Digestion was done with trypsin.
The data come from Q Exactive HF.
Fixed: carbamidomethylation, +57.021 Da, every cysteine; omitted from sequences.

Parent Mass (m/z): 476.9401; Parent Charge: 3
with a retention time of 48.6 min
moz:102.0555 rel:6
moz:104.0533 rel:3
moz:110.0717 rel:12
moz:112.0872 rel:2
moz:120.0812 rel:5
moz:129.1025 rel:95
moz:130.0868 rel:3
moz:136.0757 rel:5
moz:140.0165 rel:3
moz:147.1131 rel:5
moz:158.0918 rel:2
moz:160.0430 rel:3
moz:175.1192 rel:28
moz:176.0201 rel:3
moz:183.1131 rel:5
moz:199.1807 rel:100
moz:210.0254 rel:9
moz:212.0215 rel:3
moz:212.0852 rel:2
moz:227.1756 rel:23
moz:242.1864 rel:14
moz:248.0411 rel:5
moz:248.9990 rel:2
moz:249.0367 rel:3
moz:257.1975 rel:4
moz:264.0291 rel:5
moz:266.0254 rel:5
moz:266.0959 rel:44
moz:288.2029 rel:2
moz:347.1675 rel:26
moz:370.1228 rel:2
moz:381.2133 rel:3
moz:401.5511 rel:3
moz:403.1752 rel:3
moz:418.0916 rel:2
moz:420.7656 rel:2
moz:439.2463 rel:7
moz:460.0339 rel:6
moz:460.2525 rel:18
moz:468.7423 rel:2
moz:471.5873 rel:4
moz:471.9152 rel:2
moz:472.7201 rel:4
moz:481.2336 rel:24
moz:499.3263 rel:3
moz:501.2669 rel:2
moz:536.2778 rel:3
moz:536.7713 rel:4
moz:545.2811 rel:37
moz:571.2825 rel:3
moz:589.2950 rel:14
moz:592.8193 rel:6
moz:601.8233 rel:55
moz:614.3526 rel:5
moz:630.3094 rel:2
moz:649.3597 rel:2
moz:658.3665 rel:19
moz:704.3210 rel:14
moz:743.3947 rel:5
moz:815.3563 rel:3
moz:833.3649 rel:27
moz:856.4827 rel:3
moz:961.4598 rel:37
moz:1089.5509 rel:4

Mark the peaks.
175.1192 [y1+ +R], 347.1675 [y3+ +GD], 460.2525 [y4+ +L], 589.2950 [y5+ +E], 704.3210 [y6+ +D], 833.3649 [y7+ +E], 961.4598 [y8+ +K], 481.2336 [y8++], 1089.5509 [y9+ +K], 545.2811 [y9++], 601.8233 [y10++ +L], 401.5511 [y10+++], 658.3665 [y11++ +I], 439.2463 [y11+++], 227.1756 [b2+ +LI], 420.7656 [b7++], 158.0918 [y1-NH3+], 571.2825 [y5-H2O+], 815.3563 [y7-H2O+], 472.7201 [y8-NH3++], 536.2778 [y9-H2O++], 536.7713 [y9-NH3++], 592.8193 [y10-H2O++], 649.3597 [y11-H2O++], 199.1807 [a2+], 242.1864 [LK internal], 257.1975 [KK internal], 499.3263 [LKKE internal], 501.2669 [KKED internal], 102.0555 [E immonium], 112.0872 [R-NH3 immonium]

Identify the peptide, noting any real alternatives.
LILKKEDELGDR - 99%